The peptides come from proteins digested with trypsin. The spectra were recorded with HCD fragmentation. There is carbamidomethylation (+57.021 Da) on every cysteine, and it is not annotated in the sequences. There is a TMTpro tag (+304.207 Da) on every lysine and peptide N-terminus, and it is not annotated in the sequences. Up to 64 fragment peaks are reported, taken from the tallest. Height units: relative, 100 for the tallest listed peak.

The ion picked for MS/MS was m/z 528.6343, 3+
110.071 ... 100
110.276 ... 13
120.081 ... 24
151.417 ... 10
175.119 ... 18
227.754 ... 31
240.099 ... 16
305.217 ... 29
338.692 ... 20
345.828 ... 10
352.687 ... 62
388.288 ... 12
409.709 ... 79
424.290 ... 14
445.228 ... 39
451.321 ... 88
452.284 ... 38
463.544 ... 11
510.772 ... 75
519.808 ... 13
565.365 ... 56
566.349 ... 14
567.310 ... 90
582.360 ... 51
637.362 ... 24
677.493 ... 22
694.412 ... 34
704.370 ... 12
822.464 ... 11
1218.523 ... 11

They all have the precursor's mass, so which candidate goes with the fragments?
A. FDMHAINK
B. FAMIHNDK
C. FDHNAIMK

Candidate C: FDHNAIMK.

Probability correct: 0.99
Interpreted peaks:
110.071,immonium H
120.081,immonium F
305.217,intact tag
352.687,b3++
409.709,b4++
424.290,a1
445.228,b5++
451.321,y1
452.284,b1
567.310,b2
582.360,y2
704.370,b3